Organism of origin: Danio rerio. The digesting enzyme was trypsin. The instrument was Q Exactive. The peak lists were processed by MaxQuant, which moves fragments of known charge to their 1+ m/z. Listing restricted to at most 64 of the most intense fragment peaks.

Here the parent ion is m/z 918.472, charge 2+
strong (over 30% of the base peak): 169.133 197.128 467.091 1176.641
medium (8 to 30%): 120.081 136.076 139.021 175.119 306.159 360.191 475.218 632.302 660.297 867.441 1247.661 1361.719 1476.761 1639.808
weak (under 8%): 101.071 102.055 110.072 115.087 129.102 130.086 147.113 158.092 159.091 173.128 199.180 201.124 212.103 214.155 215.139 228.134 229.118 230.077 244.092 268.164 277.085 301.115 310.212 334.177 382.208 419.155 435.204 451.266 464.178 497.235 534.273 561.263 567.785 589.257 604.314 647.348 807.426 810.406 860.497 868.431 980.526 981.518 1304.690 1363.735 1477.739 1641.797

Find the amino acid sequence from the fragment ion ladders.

Precursor m/z = 918.472, charge = 2+, neutral mass = 1834.929 Da.

Stepping through the y ions from the C-terminus, beginning from water plus a proton (19.018):
y1 175.119: +156.101 = R
y2 306.159: +131.040 = M
y3 435.204: +129.045 = E
y4 534.273: +99.069 = V
y5 647.348: +113.075 = L/I
y6 810.406: +163.058 = Y
y7 867.441: +57.035 = G
y8 980.526: +113.085 = L/I
y10 1176.641: +196.115 = tentatively P + V, order unknown
y11 1247.661: +71.020 = A
y12 1304.690: +57.029 = G
y13 1361.719: +57.029 = G
y14 1476.761: +115.042 = D
y15 1639.808: +163.047 = Y
Gap between the last y ion and the whole peptide (MH+): 196.13 = tentatively P + V, order unknown

We read the b series from the N-terminus, starting from a proton (1.007):
b2 197.128: +196.121 = tentatively P + V, order unknown
b3 360.191: +163.063 = Y
b4 475.218: +115.027 = D
b 589.257: +114.039 = perhaps N, or G + G
b 660.297: +71.040 = A

Sequence with mass gaps: <gap 196.121>YDGGA<gap 196.115>LGYLVEMR. L = Leu or Ile.

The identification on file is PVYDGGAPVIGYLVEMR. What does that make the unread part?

PV weighs 196.121, for the gap of 196.121.
PV weighs 196.121, for the gap of 196.115.
The peptide's calculated mass is 1834.929 Da.

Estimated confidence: confident
Fragment annotation: 1176.641 [y10], 169.133 [a2], 197.128 [b2], 1361.719 [y13], 1639.808 [y15], 136.076 [Imm-Y], 475.218 [b4], 867.441 [y7], 632.302 [a7], 660.297 [b7], 1476.761 [y14], 1247.661 [y11], 175.119 [y1], 306.159 [y2], 360.191 [b3], 301.115 [DGGA internal], 980.526 [y8], 1304.690 [y12], 230.077 [DGG internal], 647.348 [y5], 534.273 [y4], 229.118 [VE internal], 268.164 [APV internal], 561.263 [a6], 810.406 [y6], 435.204 [y3], 158.092 [y1-NH3], 589.257 [b6], 102.055 [Imm-E], 201.124 [VE-CO internal], 334.177 [IGY internal], 310.212 [PVI internal]